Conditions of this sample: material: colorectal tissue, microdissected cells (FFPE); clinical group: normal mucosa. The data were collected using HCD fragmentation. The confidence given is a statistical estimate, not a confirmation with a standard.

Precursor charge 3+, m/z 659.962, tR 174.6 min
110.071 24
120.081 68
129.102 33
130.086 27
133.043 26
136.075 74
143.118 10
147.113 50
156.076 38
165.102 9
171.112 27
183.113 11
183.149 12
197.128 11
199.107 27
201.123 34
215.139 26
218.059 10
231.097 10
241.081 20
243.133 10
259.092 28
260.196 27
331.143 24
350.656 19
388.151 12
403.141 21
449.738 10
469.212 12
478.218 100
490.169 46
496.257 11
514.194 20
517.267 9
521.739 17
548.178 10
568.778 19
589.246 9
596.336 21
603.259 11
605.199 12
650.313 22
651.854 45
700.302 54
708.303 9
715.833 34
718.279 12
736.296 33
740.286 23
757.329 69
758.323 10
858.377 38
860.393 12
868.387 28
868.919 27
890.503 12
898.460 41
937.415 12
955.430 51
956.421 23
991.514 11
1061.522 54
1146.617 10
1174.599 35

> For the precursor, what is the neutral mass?
1976.864 Da = 3 × (m/z − 1.00728).

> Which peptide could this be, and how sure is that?
  EEFC(cam)GLLSSPTGPLSSC(cam)H (confidence 99%)

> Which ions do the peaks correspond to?
156.076 y1, 403.141 y3, 490.169 y4, 603.259 y5, 700.302 y6, 350.656 y6^2+, 757.329 y7, 858.377 y8, 955.430 y9, 478.218 y9^2+, 521.739 y10^2+, 860.393 y16^2+, 259.092 b2, 736.296 b6, 937.415 y9-18, 469.212 y9-18^2+, 241.081 b2-18, 388.151 b3-18, 548.178 b4-18, 605.199 b5-18, 718.279 b6-18, 231.097 a2, 708.303 a6, 143.118 int GL-28, 171.112 int GL, 183.113 int LS-18, 199.107 int PT, 201.123 int LS, 218.059 int C(cam)G, 331.143 int C(cam)GL, 110.071 H immonium, 120.081 F immonium, 133.043 C(cam) immonium